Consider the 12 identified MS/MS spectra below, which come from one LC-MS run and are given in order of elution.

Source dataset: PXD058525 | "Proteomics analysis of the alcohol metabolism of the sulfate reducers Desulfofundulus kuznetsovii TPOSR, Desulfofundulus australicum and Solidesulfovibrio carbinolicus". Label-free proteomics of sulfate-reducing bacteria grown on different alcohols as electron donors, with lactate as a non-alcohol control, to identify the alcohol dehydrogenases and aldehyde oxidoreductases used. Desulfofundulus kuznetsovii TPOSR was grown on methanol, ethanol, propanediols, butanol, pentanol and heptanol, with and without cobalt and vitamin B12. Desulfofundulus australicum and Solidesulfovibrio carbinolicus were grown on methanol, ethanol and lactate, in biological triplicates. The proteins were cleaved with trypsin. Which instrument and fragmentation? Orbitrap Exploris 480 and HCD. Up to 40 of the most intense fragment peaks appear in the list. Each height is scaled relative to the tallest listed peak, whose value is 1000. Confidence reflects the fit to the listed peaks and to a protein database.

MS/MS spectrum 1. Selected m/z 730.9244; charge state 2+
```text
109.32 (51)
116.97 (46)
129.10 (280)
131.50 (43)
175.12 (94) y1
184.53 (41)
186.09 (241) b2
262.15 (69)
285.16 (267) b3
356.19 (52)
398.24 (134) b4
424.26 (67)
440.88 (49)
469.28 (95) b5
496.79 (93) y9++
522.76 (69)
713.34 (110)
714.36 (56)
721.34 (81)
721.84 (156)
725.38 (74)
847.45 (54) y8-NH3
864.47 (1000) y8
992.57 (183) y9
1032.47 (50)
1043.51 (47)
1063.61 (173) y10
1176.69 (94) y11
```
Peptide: GQVLAKPGSITPHR (probable, 90%)
Molecular formula: C64H109N21O18
Share of listed intensity explained: 64%
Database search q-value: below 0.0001
Order not shown by the fragments: G1-Q2, P7-H13

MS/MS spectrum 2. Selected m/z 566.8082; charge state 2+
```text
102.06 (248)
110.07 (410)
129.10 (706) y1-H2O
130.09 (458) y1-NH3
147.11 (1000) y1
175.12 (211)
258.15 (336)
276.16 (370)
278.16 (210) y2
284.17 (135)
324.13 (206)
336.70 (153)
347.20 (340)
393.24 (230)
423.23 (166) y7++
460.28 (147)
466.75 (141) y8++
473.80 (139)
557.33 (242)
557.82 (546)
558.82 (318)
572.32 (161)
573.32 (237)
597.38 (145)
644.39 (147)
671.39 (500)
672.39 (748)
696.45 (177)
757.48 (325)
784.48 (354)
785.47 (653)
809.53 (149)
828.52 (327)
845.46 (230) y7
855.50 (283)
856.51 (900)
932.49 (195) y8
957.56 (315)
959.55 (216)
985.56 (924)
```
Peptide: VTSPLKNDMK (probable, 90%)
Molecular formula: C48H85N13O16S
Share of listed intensity explained: 23%
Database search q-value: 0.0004
Order not shown by the fragments: V1-T2, P4-D8
Likely interfering peptide: RGVGTTVLAEK (2+), giving y2 276.16, y3 347.20, y4 460.28, b6 572.32, b7 671.39, b8 784.48

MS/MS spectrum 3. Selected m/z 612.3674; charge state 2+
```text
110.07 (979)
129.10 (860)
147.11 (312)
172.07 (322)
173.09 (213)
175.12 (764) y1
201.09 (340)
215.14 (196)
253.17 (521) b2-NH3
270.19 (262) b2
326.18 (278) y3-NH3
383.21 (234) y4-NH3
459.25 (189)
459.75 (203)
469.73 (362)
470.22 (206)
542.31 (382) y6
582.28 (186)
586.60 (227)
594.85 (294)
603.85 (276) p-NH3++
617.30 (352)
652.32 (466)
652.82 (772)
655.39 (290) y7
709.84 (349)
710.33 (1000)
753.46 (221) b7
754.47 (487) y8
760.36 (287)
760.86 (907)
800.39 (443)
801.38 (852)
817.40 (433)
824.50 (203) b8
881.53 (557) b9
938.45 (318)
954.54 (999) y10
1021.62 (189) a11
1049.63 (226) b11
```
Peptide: LRAEVLAAGPAR (secure, 99%)
Molecular formula: C53H94N18O15
Share of listed intensity explained: 35%
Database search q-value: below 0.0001
Order not shown by the fragments: L1-R2, A3-E4, P10-A11

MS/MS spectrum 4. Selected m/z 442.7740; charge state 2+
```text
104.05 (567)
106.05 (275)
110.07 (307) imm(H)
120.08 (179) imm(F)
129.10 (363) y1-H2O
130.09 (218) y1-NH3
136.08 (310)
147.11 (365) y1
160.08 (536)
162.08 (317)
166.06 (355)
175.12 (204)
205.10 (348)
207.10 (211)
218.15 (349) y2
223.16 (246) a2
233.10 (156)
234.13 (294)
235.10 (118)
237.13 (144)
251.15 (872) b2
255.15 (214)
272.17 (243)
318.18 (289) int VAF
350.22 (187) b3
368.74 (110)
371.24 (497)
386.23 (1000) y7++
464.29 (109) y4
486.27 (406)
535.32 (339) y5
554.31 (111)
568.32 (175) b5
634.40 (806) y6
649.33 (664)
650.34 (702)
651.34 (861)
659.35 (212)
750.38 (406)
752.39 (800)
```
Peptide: LHVAFVAK (secure, 99%)
Molecular formula: C43H69N11O9
Share of listed intensity explained: 39%
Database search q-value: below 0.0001
Order not shown by the fragments: none
Likely interfering peptide: MTYDVPR (2+), giving y1 175.12, b2 233.10, y2 272.17, y3 371.24, y4 486.27, y5 649.33, y6 750.38

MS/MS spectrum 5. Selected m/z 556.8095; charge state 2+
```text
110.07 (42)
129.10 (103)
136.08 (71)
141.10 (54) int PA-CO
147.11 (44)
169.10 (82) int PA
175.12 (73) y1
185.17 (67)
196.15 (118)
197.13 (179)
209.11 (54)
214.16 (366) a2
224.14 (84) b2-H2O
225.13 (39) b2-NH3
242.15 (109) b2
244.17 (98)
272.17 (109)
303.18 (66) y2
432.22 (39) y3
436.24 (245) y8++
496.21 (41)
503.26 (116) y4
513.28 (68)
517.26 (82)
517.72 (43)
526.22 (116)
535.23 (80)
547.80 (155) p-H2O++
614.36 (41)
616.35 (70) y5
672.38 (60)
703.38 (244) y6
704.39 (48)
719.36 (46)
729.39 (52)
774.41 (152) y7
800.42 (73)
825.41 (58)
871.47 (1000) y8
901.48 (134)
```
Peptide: QLPASLAEQR (secure, 99%)
Molecular formula: C47H81N15O16
Share of listed intensity explained: 61%
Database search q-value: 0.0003
Order not shown by the fragments: Q1-L2

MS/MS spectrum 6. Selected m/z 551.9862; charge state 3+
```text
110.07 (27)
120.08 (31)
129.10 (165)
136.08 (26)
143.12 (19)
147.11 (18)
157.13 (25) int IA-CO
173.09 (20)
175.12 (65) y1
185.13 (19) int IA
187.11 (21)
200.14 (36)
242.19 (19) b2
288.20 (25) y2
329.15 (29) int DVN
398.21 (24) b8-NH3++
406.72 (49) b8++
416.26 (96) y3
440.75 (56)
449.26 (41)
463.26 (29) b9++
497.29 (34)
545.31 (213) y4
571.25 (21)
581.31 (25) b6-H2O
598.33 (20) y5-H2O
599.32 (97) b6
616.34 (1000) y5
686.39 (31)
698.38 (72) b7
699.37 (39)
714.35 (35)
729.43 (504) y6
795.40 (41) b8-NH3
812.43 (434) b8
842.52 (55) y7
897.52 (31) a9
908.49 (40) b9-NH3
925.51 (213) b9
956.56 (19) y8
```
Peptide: IKGQGDVNIIAEQIR (secure, 98%)
Molecular formula: C71H124N22O23
Share of listed intensity explained: 83%
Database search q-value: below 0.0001
Order not shown by the fragments: I1-K2, G3-D6

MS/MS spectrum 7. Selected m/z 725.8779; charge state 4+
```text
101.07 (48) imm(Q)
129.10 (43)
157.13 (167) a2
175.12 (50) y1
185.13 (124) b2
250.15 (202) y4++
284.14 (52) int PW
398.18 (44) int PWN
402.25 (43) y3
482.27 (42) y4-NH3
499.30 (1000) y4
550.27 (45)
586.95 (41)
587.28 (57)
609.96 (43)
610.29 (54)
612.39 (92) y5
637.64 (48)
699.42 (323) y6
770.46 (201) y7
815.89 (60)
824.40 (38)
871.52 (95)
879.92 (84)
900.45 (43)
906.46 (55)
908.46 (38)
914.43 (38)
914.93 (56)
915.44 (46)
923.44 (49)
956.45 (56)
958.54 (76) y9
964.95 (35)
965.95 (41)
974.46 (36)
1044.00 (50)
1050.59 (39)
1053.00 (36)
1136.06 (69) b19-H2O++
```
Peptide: LAPWNWFKKEQEEQQSTASLPVQR (probable, 90%)
Molecular formula: C131H198N36O39
Share of listed intensity explained: 67%
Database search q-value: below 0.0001
Order not shown by the fragments: L1-A2, P3-Q15, S16-T17, V22-Q23

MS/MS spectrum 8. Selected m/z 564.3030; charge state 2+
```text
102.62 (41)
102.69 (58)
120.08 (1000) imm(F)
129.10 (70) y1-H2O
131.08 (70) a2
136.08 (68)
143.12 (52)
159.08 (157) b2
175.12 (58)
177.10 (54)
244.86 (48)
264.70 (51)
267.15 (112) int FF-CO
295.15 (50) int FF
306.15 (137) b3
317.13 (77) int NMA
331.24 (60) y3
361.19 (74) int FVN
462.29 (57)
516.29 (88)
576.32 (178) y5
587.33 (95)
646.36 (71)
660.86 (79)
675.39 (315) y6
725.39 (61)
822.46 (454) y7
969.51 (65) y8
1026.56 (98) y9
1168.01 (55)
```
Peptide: TGFFVNMAIK (secure, 99%)
Molecular formula: C53H82N12O13S
Share of listed intensity explained: 76%
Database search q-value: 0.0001
Order not shown by the fragments: N6-M7, A8-K10

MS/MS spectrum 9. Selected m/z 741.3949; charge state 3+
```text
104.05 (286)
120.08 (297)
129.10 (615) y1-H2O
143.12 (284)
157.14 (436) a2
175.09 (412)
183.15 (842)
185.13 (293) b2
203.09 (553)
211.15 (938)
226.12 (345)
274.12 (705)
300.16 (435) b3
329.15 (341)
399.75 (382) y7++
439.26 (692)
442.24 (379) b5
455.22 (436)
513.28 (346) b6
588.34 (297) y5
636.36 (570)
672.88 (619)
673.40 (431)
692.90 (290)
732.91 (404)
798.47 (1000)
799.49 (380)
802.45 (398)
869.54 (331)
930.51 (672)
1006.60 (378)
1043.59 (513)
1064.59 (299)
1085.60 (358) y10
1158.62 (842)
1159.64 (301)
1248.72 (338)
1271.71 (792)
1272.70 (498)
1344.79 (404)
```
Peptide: ALDAAAPELDVATDAPLAEIQK (probable, 90%)
Molecular formula: C97H160N24O35
Share of listed intensity explained: 19%
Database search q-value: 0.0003
Order not shown by the fragments: A1-L2, P7-A12, T13-A15, P16-L17, A18-K22

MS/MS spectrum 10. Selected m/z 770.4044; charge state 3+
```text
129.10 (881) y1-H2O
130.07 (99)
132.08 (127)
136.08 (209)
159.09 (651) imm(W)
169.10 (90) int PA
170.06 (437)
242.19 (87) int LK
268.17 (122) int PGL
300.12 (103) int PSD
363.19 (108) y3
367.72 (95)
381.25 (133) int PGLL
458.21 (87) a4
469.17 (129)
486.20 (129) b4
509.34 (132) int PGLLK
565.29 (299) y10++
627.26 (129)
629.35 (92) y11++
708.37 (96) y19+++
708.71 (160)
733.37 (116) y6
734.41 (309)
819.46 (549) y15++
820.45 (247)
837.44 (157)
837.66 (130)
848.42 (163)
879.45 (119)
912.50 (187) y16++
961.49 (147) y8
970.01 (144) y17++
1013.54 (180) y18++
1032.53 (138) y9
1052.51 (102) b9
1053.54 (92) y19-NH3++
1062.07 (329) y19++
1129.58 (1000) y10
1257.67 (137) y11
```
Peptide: WPSDWPGLLKPALDIQETDK (secure, 99%)
Molecular formula: C107H161N25O32
Share of listed intensity explained: 71%
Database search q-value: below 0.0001
Order not shown by the fragments: P6-L9, L13-D14, I15-E17, T18-K20

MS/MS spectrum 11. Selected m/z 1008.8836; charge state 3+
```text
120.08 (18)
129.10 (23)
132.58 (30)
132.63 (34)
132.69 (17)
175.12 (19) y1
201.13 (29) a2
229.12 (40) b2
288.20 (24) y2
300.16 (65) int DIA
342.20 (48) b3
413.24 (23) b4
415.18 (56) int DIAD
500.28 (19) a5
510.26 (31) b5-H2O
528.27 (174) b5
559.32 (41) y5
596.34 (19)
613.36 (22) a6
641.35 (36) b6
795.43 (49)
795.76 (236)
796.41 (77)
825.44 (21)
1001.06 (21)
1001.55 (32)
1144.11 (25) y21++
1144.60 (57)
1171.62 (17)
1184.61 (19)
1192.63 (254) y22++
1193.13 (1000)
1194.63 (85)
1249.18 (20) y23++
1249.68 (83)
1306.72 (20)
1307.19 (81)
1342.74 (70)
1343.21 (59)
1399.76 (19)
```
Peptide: IDIADIPPEVLAEGERPPVLPEDAAELR (probable, 90%)
Molecular formula: C134H218N34O45
Share of listed intensity explained: 31%
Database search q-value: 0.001
Order not shown by the fragments: I1-D2, P8-D23, A24-E26

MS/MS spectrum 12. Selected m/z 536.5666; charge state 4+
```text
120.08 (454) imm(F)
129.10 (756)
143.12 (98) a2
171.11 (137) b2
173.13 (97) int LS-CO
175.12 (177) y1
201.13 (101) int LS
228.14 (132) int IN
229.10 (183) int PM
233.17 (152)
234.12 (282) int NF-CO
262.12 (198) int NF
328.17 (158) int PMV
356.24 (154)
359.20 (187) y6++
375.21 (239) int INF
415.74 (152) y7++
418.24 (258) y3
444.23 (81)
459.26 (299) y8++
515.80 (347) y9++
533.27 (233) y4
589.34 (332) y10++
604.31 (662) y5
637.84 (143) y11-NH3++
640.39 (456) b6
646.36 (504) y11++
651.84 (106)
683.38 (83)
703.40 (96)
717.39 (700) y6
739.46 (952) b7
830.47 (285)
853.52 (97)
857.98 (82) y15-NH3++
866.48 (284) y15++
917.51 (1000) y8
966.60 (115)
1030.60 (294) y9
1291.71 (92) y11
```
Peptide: IGLKPMVINFLSLLADKDR (secure, 99%)
Molecular formula: C98H167N25O26S
Share of listed intensity explained: 83%
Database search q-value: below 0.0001
Order not shown by the fragments: I1-G2, L3-K4, P5-M6, K17-D18